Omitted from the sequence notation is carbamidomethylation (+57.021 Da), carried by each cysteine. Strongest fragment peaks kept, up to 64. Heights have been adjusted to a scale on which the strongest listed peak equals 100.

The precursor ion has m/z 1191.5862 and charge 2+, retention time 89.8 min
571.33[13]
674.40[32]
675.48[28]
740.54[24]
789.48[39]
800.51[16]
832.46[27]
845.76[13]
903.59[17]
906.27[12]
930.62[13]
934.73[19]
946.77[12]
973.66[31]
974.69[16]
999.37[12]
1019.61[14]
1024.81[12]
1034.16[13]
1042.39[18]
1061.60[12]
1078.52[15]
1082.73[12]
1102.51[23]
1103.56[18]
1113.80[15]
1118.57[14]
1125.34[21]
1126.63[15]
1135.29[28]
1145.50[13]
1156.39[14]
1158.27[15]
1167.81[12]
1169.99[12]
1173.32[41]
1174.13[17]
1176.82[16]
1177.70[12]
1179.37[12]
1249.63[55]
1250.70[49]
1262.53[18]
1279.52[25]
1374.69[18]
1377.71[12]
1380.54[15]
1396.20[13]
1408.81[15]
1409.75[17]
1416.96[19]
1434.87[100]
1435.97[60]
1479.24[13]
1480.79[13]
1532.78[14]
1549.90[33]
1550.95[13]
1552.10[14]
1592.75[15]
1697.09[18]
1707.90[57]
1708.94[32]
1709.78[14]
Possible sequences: {"[Carbamyl]-AANSQGNFDGKFEALDLAELTK": 0.55}
Observed mass: 2381.158 Da
Peak annotations: 674.40 [y6] | 789.48 [y7] | 906.27 [y16²⁺] | 934.73 [y17²⁺] | 973.66 [y9] | 974.69 [y9 iso1] | 1042.39 [y19²⁺] | 1102.51 [y10] | 1103.56 [y10 iso1] | 1249.63 [y11] | 1250.70 [y11 iso1] | 1262.53 [b12-H2O] | 1377.71 [y12] | 1409.75 [b13] | 1434.87 [y13] | 1435.97 [y13 iso1] | 1480.79 [b14] | 1532.78 [y14-NH3] | 1549.90 [y14] | 1550.95 [y14 iso1] | 1697.09 [y15]

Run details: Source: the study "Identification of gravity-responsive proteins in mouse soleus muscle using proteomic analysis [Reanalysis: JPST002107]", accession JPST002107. Species of origin: Mus musculus. The peptides come from proteins digested with trypsin. Acquired on LTQ Orbitrap Elite with CID. Fragment tolerance: 0.5 m/z.